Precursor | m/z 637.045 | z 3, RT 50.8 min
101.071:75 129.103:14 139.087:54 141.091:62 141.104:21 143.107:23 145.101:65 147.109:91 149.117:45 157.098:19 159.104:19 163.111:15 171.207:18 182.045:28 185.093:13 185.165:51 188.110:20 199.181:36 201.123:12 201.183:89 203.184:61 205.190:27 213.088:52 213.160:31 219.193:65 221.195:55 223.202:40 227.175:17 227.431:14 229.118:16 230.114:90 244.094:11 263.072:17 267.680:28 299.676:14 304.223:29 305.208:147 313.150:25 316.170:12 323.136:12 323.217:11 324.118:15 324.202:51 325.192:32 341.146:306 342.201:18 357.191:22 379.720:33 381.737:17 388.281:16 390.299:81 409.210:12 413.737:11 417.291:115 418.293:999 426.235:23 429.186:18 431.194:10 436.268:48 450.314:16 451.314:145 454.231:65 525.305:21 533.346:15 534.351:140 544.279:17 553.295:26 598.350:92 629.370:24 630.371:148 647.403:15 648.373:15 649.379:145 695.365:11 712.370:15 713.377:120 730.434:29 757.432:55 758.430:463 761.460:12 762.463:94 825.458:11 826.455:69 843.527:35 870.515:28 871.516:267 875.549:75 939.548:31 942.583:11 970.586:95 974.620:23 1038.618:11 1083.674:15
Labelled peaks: 451.31 [y1] | 598.35 [y2] | 299.68 [y2++] | 713.38 [y3] | 357.19 [y3++] | 826.46 [y4] | 413.74 [y4++] | 939.55 [y5] | 1038.62 [y6] | 418.29 [b1] | 630.37 [b3] | 758.43 [b4] | 871.52 [b5] | 970.59 [b6] | 1083.67 [b7] | 534.35 [y2-CH4SO] | 267.68 [y2-CH4SO++] | 649.38 [y3-CH4SO] | 695.37 [y3-H2O] | 325.19 [y3-CH4SO++] | 762.46 [y4-CH4SO] | 381.74 [y4-CH4SO++] | 875.55 [y5-CH4SO] | 974.62 [y6-CH4SO] | 390.30 [a1] | 730.43 [a4] | 942.58 [a6] | 185.17 [int LV-CO] | 199.18 [int IL-CO] | 201.12 [int LD-CO] | 213.09 [int PD] | 213.16 [int LV] | 227.18 [int IL] | 229.12 [int LD] | 244.09 [int DQ] | 341.15 [int PDQ] | 342.20 [int ILD] | 553.30 [int PDQLV] | 101.07 [imm. Q] | 305.21 [whole tag]
Proposed peptides: {"[iTRAQ8plex]-IPDQLVILDM[Oxidation]K[iTRAQ8plex]": "99%"}
Monoisotopic mass: 1908.1215 Da | Bond coverage: 9 of 10 | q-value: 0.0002 | Stretches of unproven order: P2-D3

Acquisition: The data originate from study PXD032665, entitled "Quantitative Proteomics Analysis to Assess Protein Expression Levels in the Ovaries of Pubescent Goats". The material is from Capra hircus. Sample conditions: strain: Anhui white goat; material: ovary; itraq mix: prepubertal and pubertal ovaries. The proteins had been digested by trypsin. Run on Q Exactive HF.